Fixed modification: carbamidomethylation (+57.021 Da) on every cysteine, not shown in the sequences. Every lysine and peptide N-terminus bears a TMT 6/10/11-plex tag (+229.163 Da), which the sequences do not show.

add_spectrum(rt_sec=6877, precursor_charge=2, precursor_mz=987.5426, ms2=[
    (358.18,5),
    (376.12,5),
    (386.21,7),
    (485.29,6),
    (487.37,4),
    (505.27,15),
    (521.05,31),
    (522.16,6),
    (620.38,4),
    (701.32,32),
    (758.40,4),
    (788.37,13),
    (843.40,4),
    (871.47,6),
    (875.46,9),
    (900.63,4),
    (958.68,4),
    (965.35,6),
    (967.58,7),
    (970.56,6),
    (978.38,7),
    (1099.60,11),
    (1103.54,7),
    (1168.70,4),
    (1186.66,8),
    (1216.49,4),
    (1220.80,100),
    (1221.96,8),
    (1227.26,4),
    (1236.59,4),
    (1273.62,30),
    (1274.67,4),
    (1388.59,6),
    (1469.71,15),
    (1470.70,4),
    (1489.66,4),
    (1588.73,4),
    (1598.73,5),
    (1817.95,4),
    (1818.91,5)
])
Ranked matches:
- GVVTN(deam)GLDLSPADEK (0.99)
PTMs: deamidation on N5
Calculated mass: 1973.0723 Da
Precursor error: -0.8 ppm
Backbone bonds with an ion: 11 of 14
Precursor neutral mass: 1973.071 Da
Residues whose order the peaks leave open: G1-V2, D8-L9, P11-A12
Ions assigned: [(376.12, "y1"), (386.21, "b2"), (485.29, "b3"), (487.37, "y2-H2O"), (505.27, "y2"), (620.38, "y3"), (701.32, "b5"), (758.40, "b6"), (788.37, "y5"), (843.40, "a7"), (871.47, "b7"), (875.46, "y6"), (970.56, "y7-H2O"), (1099.60, "b9"), (1103.54, "y8"), (1168.70, "b10-H2O"), (1186.66, "b10"), (1216.49, "y9"), (1273.62, "y10"), (1274.67, "y10 M+1"), (1388.59, "y11"), (1469.71, "b13"), (1470.70, "b13 M+1"), (1489.66, "y12"), (1588.73, "y13"), (1598.73, "b14")]

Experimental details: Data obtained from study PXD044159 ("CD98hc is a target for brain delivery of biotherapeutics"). Sample: Homo sapiens. Enzyme used for proteolysis: trypsin. Acquisition: CID on Orbitrap Fusion. Fragment m/z values are accurate only to about 0.5.